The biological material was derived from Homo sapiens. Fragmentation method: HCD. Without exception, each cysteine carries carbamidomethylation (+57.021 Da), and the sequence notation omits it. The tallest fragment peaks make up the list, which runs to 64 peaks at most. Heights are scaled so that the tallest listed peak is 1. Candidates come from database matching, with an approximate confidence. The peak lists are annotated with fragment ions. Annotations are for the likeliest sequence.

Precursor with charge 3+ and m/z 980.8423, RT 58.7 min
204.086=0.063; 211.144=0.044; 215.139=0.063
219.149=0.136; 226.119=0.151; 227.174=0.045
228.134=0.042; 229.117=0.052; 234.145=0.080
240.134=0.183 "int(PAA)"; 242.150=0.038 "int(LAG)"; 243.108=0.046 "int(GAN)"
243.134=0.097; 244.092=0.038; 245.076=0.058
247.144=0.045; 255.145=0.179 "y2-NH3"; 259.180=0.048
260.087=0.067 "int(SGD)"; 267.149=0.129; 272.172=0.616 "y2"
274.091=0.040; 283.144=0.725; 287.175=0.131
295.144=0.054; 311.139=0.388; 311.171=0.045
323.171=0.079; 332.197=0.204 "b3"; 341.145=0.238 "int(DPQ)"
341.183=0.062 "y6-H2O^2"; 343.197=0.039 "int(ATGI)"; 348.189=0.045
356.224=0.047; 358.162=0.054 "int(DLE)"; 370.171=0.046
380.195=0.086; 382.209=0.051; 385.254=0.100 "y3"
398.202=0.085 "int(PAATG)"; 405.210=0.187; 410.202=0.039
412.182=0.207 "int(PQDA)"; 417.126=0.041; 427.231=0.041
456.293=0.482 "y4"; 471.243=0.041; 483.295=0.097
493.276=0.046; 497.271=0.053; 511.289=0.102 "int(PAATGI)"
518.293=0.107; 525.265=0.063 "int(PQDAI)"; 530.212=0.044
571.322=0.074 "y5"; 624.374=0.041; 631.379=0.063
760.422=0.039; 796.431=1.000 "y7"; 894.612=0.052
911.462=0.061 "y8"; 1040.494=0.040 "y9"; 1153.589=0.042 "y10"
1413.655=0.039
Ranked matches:
* AIFFPAATGILAGANISGDLEDPQDAIPR (fairly high, 90%)
PTMs: none
Precursor mass error: +0.7 ppm
Matched intensity: 51%
Organism: Homo sapiens